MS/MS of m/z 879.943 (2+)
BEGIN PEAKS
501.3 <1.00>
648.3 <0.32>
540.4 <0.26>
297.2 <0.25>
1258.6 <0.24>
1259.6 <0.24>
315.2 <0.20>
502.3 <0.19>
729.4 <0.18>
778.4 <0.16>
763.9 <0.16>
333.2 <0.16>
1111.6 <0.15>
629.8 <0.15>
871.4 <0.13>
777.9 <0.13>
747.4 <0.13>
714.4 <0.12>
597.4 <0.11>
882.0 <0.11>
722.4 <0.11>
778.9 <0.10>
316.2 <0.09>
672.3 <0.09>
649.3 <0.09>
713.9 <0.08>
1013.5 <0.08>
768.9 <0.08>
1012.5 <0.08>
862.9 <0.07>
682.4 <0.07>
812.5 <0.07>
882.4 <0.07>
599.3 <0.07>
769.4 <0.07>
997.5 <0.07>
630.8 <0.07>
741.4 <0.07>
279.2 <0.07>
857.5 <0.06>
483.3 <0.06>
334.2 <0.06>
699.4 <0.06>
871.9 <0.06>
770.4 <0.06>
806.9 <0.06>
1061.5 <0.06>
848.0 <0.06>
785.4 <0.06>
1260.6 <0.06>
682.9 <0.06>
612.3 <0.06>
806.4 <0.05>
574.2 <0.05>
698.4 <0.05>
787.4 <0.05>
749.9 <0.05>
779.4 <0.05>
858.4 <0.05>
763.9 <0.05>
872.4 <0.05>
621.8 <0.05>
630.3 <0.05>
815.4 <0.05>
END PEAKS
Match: AGVKIAGTNAEVM[Oxidation]PAQW
Confidence in the match: 0.99
PTMs: oxidation on M13
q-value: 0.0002
From protein: Glutamine synthetase (GLUL, P15104)
Location: 186-202
Taxon: Homo sapiens
Ion assignments: y2-H2O at 315.2, y2 at 333.2, y4-H2O at 483.3, y4 at 501.3, y4+i at 502.3, b6 at 540.4, b7 at 597.4, b13²⁺ at 629.8, y5 at 648.3, y5+i at 649.3, b8 at 698.4, b15²⁺ at 713.9, y6-H2O at 729.4, y6 at 747.4, b16²⁺ at 777.9, b9 at 812.5, b11 at 1012.5, y9 at 1061.5, b12 at 1111.6, b13 at 1258.6, b13+i at 1259.6

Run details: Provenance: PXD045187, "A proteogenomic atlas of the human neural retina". Source species: Homo sapiens. Conditions of this sample: material: neural retina; clinical group: healthy (no visual impairment). The protein sample was treated with chymotrypsin for digestion. Spectra were acquired on timsTOF Pro 2. Fragment masses are of low resolution, good to about 0.5 m/z.